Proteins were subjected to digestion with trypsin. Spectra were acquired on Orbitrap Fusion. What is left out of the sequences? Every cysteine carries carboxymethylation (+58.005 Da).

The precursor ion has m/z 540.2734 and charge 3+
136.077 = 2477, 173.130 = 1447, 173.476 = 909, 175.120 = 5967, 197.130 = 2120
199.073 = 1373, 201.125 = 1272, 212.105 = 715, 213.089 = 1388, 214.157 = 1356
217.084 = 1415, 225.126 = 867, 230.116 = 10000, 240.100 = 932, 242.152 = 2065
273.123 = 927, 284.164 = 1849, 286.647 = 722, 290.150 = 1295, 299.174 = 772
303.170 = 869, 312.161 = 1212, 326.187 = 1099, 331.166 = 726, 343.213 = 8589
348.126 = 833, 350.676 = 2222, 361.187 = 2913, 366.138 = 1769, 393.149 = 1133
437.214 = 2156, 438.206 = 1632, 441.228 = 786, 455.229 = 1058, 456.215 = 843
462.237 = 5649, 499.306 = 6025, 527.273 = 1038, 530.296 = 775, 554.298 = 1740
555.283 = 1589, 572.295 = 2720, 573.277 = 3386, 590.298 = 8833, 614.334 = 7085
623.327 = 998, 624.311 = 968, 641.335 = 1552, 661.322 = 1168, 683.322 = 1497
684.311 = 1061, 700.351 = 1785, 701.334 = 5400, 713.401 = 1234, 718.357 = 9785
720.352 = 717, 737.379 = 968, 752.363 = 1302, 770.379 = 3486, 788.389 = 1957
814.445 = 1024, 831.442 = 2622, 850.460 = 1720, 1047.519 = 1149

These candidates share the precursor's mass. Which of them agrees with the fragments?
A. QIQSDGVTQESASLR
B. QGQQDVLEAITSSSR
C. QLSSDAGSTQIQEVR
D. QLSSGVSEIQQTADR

D

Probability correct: 0.99
Fragment assignments: int. LS-CO at 173.13, y1 at 175.12, int. SE-H2O at 199.07, int. LS at 201.13, int. QT-H2O at 212.11, a2 at 214.16, int. SE at 217.08, b2-NH3 at 225.13, int. QT at 230.12, b2 at 242.15, y2-NH3 at 273.12, y5-H2O^2 at 286.65, y2 at 290.15, b3-NH3 at 312.16, int. SSGV at 331.17, y6-H2O^2 at 350.68, y3 at 361.19, b5-H2O at 455.23, b5-NH3 at 456.22, y4 at 462.24, b6-H2O at 554.30, b6-NH3 at 555.28, y5 at 590.30, b7-H2O at 641.34, y6-H2O at 700.35, y6-NH3 at 701.33, y6 at 718.36, y14-NH3^2 at 737.38, b8-H2O at 770.38, b8 at 788.39, y7 at 831.44, y9 at 1047.52